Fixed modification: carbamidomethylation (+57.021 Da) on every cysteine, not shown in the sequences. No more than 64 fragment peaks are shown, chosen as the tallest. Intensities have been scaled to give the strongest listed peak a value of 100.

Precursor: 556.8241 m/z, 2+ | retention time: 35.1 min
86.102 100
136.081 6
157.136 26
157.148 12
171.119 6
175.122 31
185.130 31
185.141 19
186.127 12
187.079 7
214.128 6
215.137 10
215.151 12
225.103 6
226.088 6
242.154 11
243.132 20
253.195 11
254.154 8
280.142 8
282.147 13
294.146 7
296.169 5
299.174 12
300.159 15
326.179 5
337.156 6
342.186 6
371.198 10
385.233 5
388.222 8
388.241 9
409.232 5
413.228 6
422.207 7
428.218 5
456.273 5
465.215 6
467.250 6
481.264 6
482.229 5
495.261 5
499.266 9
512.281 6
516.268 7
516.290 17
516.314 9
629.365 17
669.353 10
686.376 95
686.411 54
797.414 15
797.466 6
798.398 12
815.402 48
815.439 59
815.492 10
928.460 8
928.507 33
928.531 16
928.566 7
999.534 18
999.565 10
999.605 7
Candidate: LAIEGLQNVR
Estimated probability: 99%
PTMs: none; Elemental formula: C48H85N15O15; Monoisotopic mass: 1111.6350 Da; Bond coverage: 8 of 9; Protein's organism: Helicobacter pylori; Neutral mass: 1111.634 Da
Assigned peaks: 815.439 y7+; 686.411 y6+; 175.122 y1+; 185.130 b2+; 157.136 a2+; 516.290 y4+; 629.365 y5+; 928.531 y8+; 300.159 internal-IEG; 797.414 y7-H2O+; 282.147 internal-IEG-H2O; 299.174 internal-GLQ; 798.398 y7-NH3+; 999.565 y9+; 371.198 y3-NH3+; 669.353 y6-NH3+; 499.266 y4-NH3+; 388.222 y3+; 428.218 internal-EGLQ

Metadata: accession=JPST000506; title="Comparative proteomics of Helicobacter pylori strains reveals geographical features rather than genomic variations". The sample: organism: Helicobacter pylori. The digestion used trypsin.